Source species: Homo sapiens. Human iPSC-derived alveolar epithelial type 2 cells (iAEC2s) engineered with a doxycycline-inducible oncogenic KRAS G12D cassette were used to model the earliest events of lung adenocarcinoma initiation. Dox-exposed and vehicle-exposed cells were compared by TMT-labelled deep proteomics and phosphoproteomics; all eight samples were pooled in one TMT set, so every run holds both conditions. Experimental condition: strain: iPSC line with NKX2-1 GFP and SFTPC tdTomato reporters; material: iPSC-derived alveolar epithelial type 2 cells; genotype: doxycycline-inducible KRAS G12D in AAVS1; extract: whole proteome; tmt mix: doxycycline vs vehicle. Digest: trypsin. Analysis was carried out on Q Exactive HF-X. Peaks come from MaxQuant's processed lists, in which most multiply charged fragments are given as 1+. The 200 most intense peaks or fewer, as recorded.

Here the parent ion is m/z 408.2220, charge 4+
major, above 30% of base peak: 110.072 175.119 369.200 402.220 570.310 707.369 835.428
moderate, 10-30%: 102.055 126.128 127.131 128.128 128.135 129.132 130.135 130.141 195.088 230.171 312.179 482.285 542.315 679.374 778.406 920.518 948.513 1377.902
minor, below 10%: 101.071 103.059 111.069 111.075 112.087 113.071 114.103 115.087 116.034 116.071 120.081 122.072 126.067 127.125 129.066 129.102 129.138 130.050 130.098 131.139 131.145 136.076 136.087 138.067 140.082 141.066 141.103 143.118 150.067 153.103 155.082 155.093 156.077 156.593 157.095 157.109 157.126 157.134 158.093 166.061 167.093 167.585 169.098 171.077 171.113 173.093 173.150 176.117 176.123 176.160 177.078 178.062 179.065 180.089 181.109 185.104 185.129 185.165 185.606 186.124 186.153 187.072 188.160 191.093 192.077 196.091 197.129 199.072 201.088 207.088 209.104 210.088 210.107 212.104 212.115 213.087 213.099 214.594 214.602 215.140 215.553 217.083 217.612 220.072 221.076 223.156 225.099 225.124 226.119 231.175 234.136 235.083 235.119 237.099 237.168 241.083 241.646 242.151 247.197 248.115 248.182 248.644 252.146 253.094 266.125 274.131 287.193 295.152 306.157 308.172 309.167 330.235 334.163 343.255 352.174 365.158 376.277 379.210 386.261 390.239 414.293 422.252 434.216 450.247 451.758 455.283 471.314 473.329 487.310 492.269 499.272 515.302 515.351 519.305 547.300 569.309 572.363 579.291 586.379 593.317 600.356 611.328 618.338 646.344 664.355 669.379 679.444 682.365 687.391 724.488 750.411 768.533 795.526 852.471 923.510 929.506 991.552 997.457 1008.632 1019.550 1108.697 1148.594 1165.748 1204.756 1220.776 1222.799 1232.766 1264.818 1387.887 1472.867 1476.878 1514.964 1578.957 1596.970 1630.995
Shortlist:
  (tmt)-GDPAHAGLAELGHR	99%
Mods: a TMT 6/10/11-plex tag on the N-terminus
Elemental formula: C67[13C]4H113N22[15N]O21
Calculated monoisotopic mass: 1628.8586 Da
Precursor error: +0.2 ppm
Matched intensity: 82%
Bond coverage: 13 of 13
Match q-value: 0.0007
Taxon: Homo sapiens
Order not shown by the fragments: none
Peak assignments: internal AG-CO (101.071) | imm(E) (102.055) | imm(E)+i (103.059) | imm(H) (110.072) | imm(H)+i (111.075) | imm(R-NH3) (112.087) | reporter (126.128) | reporter (127.125) | reporter (127.131) | reporter (128.128) | reporter (128.135) | internal AG (129.066) | reporter (129.132) | reporter (129.138) | reporter (130.135) | reporter (130.141) | reporter (131.139) | reporter (131.145) | internal PA-CO (141.103) | internal GL-CO (143.118) | y2²⁺ (156.593) | y2²⁺+i (157.095) | y1-H2O (157.109) | internal LA-CO (157.134) | y1-NH3 (158.093) | internal GH-CO (167.093) | internal PA (169.098) | internal GL (171.113) | internal AE-CO (173.093) | y1 (175.119) | y1+i (176.123) | internal AH-CO (181.109) | y3²⁺ (185.104) | internal LA (185.129) | y3²⁺+i (185.606) | internal GH (195.088) | internal GH+i (196.091) | internal AE (201.088) | internal AH (209.104) | internal AH+i (210.107) | internal DP (213.087) | tag ion (230.171) | tag ion+i (231.175) | y4²⁺ (241.646) | internal AGL (242.151) | internal HAG (266.125) | b1 (287.193) | y2-NH3 (295.152) | internal PAH (306.157) | internal LGH (308.172) | y2 (312.179) | y3-NH3 (352.174) | y3 (369.200) | internal HAGL (379.210) | b2 (402.220) | internal PAHAG (434.216) | y4 (482.285) | b3 (499.272) | a4 (542.315) | internal PAHAGL (547.300) | b4 (570.310) | y5-H2O (593.317) | y5 (611.328) | y6-H2O (664.355) | a5 (679.374) | y6 (682.365) | b5 (707.369) | a6 (750.411) | b6 (778.406) | b7 (835.428) | y8 (852.471) | a8 (920.518) | y9 (923.510) | b8 (948.513) | a9 (991.552) | b9 (1019.550) | b10 (1148.594)